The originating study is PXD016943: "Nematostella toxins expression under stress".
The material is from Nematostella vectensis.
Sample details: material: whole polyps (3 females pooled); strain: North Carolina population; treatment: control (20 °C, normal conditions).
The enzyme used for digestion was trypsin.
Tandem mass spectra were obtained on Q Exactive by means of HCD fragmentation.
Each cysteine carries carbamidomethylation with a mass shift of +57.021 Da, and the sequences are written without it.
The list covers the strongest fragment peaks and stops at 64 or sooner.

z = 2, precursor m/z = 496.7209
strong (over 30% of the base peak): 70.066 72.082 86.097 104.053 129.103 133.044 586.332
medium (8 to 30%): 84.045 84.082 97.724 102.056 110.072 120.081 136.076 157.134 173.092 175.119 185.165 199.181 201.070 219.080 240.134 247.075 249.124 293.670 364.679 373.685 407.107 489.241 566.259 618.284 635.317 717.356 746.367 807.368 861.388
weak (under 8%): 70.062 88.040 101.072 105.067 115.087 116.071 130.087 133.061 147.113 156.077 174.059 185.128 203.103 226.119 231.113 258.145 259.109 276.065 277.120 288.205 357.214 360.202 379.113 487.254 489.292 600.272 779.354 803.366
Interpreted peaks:
- Imm-P, 70.066
- Imm-L/I, 86.097
- Imm-D, 88.040
- Imm-M, 104.053
- Imm-C(cam), 133.044
- y1, 175.119
- a2, 219.080
- b2, 247.075
- internal DC, 276.065
- y2, 288.205
- y5 2+, 293.670
- y6-H2O 2+, 364.679
- y6 2+, 373.685
- a3, 379.113
- b3, 407.107
- y5, 586.332
- y6, 746.367
- y7, 861.388
First choice: MDCPSNLR
Probability: 95%
Modified residues: only the fixed ones
Monoisotopic mass: 991.4215 Da
Matched intensity: 49%
Protein's organism: Nematostella vectensis
Cleavage: one end was not made by the enzyme
Residues the ladder does not order: P4-N6